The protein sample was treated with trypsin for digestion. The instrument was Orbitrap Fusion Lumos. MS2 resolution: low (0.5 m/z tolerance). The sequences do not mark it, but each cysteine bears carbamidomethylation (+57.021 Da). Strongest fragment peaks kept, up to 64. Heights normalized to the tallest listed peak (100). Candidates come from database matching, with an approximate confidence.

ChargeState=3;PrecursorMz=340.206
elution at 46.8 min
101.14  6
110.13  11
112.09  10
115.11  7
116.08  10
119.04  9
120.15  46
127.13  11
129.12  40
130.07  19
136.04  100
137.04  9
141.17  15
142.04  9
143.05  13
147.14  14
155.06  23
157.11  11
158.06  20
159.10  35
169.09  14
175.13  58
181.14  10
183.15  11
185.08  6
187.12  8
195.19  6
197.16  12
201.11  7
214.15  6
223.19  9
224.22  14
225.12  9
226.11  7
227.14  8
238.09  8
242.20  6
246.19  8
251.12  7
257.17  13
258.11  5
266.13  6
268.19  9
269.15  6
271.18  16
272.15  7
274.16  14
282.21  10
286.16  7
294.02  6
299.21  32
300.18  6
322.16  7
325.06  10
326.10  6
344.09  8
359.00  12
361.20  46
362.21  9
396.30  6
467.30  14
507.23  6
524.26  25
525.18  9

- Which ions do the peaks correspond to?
  101.14: a1, 136.04: Imm-Y, 157.11: y1-H2O, 158.06: y1-NH3, 175.13: y1, 214.15: a2, 242.20: b2, 257.17: y2-NH3, 271.18: a3, 274.16: y2, 282.21: b3-NH3, 299.21: b3, 361.20: y3, 362.21: y3 iso1, 396.30: b4, 507.23: y4-NH3, 524.26: y4, 525.18: y4 iso1

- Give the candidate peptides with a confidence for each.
  - KLGPVYSVR (99%)

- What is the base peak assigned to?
  m/z 136.04 is labelled Imm-Y, which refers to the immonium ion of tyrosine.